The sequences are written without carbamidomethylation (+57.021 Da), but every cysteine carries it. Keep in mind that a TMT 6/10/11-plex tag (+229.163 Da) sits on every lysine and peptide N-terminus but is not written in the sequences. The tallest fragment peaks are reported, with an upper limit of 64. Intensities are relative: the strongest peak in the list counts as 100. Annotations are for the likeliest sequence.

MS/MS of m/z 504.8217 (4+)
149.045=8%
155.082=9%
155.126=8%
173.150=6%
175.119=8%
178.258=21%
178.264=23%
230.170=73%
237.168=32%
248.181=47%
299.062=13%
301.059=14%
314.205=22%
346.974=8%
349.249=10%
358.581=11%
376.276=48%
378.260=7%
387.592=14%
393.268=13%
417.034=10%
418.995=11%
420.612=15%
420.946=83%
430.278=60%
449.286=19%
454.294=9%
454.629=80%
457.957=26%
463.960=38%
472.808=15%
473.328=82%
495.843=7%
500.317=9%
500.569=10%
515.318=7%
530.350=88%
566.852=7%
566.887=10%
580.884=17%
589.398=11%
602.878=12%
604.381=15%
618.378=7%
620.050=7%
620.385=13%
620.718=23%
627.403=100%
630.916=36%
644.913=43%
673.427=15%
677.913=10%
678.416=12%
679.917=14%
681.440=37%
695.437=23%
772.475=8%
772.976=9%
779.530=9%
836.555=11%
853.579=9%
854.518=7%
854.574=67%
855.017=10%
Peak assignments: 376.276 y1, 473.328 y2, 237.168 y2++, 530.350 y3, 627.403 y4, 314.205 y4++, 358.581 b3+++, 580.884 b4++, 387.592 b4+++, 644.913 b5++, 430.278 b5+++, 695.437 b6++, 463.960 b6+++, 772.475 b8++, 515.318 b8+++, 500.317 prec-H2O++++, 500.569 prec-NH3++++, 155.082 internal PG, 230.170 whole tag, 772.976 b8++ isotope
Suggested sequence: KKESQTPGPK
How sure: very strong
Also possible: none in contention
Modifications: only the fixed ones
Matched intensity: 47%
Backbone bonds with an ion: 7 of 9
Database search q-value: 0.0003
Source protein: Transcription termination factor 1 isoform X3 (Ttf1, A0A9J7JMF7)
Species: Cricetulus griseus

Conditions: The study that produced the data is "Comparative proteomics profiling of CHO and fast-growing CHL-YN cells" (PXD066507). This one is from Cricetulus griseus. The sample: tmt channels: CHO-K1-IgG cells, CHL-YN-IgG cells, lung tissue (triplicates); fraction: 24. Cleaved with trypsin. Which instrument and fragmentation? Orbitrap Fusion Lumos and HCD.